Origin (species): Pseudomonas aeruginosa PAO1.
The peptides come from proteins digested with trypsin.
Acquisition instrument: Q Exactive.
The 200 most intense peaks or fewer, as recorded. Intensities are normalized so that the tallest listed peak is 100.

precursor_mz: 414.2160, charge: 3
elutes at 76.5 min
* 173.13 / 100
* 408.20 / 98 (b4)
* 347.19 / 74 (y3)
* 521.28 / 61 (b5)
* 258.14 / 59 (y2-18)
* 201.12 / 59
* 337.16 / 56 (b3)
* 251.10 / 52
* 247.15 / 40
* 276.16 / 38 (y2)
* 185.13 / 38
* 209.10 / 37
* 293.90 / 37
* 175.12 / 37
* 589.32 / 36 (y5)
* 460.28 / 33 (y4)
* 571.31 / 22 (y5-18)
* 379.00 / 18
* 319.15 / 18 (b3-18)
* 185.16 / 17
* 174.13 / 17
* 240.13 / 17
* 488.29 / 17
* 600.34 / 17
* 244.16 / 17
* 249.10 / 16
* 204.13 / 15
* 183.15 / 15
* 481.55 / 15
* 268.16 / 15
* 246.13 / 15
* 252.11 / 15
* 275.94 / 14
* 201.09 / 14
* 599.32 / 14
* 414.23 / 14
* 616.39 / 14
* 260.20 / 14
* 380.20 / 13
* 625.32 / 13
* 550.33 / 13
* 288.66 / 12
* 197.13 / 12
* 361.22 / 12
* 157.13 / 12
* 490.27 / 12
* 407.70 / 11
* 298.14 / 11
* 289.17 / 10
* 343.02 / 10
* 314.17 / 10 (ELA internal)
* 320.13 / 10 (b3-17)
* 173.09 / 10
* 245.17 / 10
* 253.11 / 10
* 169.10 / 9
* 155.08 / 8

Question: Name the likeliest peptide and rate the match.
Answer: AQHALMELAEK (0.99)